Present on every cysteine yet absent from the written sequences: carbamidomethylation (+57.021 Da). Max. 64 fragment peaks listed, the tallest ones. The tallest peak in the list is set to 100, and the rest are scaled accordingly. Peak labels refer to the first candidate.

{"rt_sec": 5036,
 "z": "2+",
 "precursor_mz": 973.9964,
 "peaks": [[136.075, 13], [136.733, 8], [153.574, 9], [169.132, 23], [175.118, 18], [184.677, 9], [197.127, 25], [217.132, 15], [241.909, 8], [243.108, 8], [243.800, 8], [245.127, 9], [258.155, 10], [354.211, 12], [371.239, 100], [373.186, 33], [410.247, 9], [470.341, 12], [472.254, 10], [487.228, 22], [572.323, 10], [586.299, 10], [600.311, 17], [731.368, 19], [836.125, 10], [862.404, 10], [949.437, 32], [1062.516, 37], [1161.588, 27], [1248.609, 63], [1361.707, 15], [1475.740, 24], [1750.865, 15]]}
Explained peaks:
* 175.118 = y1 +R
* 371.239 = y3 +PV
* 731.368 = y7
* 862.404 = y8 +M
* 949.437 = y9 +S
* 1062.516 = y10 +L
* 1161.588 = y11 +V
* 1248.609 = y12 +S
* 1361.707 = y13 +I
* 1475.740 = y14 +N
* 1750.865 = y16 +FQ
* 197.127 = b2 +VP
* 472.254 = b4 +FQ
* 586.299 = b5 +N
* 354.211 = y3-NH3
* 169.132 = a2
* 217.132 = internal PF-CO
* 243.108 = internal QN
* 245.127 = internal PF
* 373.186 = internal PFQ
* 487.228 = internal PFQN
* 600.311 = internal PFQNI
Call: VPFQNISVLSMGTSDPVR
Probability: 99%
Modified residues: none | Formula: C85H139N23O27S | Theoretical neutral mass: 1945.9931 Da | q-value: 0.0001 | Source protein: Putative Patatin-like phospholipase (NITMOv2_3043, A0A0K2GER8) | Position in protein: 202-219 | Residues whose order the peaks leave open: V1-P2, F3-Q4, G12-D15, P16-V17

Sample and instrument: This one is from Nitrospira moscoviensis. The sample: run type: fraction series; strain: M-1; genome: NZ_CP011801.1; material: cells; medium: NOB mineral salts medium with nitrite; setting: membrane bioreactor, steady state; extract: soluble protein fraction, high pH reversed-phase fractionated; fraction: high pH fraction 7. The digest was prepared with trypsin. Data acquired on Q Exactive.